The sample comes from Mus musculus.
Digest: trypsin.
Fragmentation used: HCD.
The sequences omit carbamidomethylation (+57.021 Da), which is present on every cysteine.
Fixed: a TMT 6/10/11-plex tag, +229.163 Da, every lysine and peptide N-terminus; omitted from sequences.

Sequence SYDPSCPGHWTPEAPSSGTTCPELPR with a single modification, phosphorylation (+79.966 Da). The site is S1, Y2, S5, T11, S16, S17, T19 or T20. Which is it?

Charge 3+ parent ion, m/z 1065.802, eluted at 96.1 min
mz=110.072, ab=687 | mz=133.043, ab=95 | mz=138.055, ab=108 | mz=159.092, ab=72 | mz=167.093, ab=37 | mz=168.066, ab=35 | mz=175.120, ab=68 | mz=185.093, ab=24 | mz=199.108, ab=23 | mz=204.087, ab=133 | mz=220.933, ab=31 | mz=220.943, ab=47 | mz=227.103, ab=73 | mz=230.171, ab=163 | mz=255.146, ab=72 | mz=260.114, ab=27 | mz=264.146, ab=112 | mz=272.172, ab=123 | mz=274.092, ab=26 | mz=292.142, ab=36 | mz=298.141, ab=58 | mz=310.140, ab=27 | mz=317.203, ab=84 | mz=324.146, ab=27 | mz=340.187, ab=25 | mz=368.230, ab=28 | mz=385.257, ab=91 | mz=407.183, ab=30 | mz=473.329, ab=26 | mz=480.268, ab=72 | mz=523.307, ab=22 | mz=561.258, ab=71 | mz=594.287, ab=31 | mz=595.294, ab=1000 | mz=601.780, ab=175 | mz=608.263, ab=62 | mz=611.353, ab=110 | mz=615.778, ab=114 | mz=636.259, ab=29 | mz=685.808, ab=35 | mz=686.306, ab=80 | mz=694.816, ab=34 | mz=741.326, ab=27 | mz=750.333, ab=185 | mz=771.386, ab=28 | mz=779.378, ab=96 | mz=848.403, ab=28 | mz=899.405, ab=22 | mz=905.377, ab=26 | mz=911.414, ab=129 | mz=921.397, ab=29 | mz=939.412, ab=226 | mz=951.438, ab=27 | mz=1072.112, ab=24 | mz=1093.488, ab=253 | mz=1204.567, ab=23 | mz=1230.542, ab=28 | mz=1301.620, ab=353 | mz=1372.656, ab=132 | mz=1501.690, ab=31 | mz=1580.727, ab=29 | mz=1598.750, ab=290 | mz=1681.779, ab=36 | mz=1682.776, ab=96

The assignment to T11 agrees with y12 at 1301.620, y13 at 1372.656 and y15 at 1598.750, while the assignment to S16 does not. The ion evidence from b9++ at 615.778, b6 at 939.412 and b8 at 1093.488 matches a modified T11 and not a modification on S5. The modification must be on T11, not on S17, to fit y12 at 1301.620, y13 at 1372.656 and y15 at 1598.750. SYDPSCPGHWT[Phospho]PEAPSSGTTCPELPR, modified at T11.

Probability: 99%
Identified fragments:
  595.29 b3
  110.07 imm(H)
  1301.62 y12
  1598.75 y15
  1093.49 b8
  939.41 b6
  750.33 b11-H3PO4++
  230.17 tag ion
  1372.66 y13
  911.41 a6
  272.17 y2
  615.78 b9++
  611.35 y5
  779.38 b5
  133.04 imm(C(cam))
  385.26 y3
  317.20 b1
  227.10 int PE
  159.09 imm(W)
  480.27 b2
  255.15 y2-NH3
  175.12 y1
  298.14 int PEA
  292.14 int PGH
  1681.78 y16-H3PO4
  1501.69 y14
  921.40 b6-H2O
  636.26 int PSCPGH
  368.23 y3-NH3
  1230.54 b9
  771.39 y6
  324.15 int HW
  340.19 int PEL
  185.09 int PS
  1204.57 y11
  199.11 int PE-CO